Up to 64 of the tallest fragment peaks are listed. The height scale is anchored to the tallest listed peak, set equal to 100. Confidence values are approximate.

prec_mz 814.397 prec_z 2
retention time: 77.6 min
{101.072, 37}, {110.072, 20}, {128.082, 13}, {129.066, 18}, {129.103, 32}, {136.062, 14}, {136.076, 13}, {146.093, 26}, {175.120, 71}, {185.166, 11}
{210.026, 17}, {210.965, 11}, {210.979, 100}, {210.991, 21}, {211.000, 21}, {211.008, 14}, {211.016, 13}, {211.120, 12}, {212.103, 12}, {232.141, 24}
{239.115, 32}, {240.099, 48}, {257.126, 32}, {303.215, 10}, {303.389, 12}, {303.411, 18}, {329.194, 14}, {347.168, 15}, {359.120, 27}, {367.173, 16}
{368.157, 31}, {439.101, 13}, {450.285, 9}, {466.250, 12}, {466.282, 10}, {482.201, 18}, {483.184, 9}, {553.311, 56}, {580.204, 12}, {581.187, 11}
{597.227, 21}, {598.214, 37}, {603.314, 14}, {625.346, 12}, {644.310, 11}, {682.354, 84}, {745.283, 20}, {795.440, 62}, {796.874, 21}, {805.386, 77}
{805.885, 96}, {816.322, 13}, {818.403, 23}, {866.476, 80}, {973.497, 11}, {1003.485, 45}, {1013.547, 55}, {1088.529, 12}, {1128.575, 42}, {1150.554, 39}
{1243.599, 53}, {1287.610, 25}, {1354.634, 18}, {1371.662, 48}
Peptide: QQQDDFAIESYKR (firm, 99%)
Modifications: none
Chemical formula: C70H106N20O25
Intensity explained: 61%
Bond coverage: 11 of 12
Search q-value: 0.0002
Protein's organism: Drosophila melanogaster
Precursor neutral mass: 1626.779 Da
Explained peaks: [(101.07, "a1"), (136.08, "imm. Y"), (175.12, "y1"), (239.12, "b2-H2O"), (240.10, "b2-NH3"), (257.13, "b2"), (303.22, "y2"), (359.12, "int. QDD"), (367.17, "b3-H2O"), (368.16, "b3-NH3"), (466.28, "y3"), (482.20, "b4-H2O"), (483.18, "b4-NH3"), (553.31, "y4"), (597.23, "b5-H2O"), (598.21, "b5-NH3"), (682.35, "y5"), (745.28, "b6-NH3"), (795.44, "y6"), (805.39, "precursor-H2O++"), (805.89, "precursor-NH3++"), (816.32, "b7-NH3"), (866.48, "y7"), (1013.55, "y8"), (1128.58, "y9"), (1243.60, "y10"), (1354.63, "y11-NH3"), (1371.66, "y11")]
Likely also present: IVQHFGQGIVSDDGR, 2+, precursor 814.42. Ions: y2 232.14, y3 347.17, b5 625.35, y8 818.40, y10 1003.49, y11 1150.55, y12 1287.61

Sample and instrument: The material is from Drosophila melanogaster. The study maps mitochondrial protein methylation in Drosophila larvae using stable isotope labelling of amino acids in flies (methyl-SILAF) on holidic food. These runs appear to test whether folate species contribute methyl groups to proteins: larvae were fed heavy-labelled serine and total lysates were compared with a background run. Peptides were generated by digestion with trypsin. Fragmentation used: HCD.